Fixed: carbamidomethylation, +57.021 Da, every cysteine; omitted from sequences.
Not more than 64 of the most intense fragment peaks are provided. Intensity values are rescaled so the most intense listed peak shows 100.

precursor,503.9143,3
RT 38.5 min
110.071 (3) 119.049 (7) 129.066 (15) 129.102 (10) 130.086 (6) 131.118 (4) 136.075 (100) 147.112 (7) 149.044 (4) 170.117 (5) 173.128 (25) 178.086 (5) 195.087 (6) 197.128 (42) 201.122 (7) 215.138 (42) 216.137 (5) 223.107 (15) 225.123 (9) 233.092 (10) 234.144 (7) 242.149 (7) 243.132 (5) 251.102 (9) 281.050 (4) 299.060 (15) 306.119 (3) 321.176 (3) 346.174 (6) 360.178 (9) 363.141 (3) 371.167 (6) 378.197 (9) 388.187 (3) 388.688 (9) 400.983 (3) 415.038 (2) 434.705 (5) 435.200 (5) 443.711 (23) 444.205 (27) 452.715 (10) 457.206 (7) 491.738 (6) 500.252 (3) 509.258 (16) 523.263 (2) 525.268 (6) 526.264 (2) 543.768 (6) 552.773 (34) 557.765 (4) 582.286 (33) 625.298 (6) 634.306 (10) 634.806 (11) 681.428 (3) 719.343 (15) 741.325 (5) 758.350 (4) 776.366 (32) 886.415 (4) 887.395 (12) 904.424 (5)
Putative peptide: EIYSLQGHGFGSSK (0.99)
Chemical formula: C67H100N18O22 | Theoretical neutral mass: 1508.7260 Da | Mass error: -3.2 ppm | Matched intensity: 78% | Cleavages seen: 12 of 13 | Source protein: Docking protein 6 (DOK6, Q6PKX4) | Protein positions: 280-293 | Organism: Homo sapiens
Explained peaks: imm H 110.071; y1-H2O 129.102; y1-NH3 130.086; imm Y 136.075; y1 147.112; internal-SL-CO 173.128; internal-GH 195.087; internal-SL 201.122; a2 215.138; internal-YS-CO 223.107; b2-H2O 225.123; internal-YS-H2O 233.092; y2 234.144; internal-LQ 242.149; b2 243.132; internal-YS 251.102; y3 321.176; y7²⁺ 360.178; y4 378.197; b3-H2O 388.187; y8²⁺ 388.688; y9-H2O²⁺ 443.711; y9-NH3²⁺ 444.205; y9²⁺ 452.715; y10-H2O²⁺ 500.252; y10²⁺ 509.258; y5 525.268; y11-H2O²⁺ 543.768; y11²⁺ 552.773; b10-H2O²⁺ 557.765; y6 582.286; y12-H2O²⁺ 625.298; y12²⁺ 634.306; y12²⁺+i 634.806; y7 719.343; y8-H2O 758.350; y8 776.366; y9-H2O 886.415; y9-NH3 887.395; y9 904.424

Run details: The sample analysed here came from Homo sapiens. Which fragmentation method? HCD.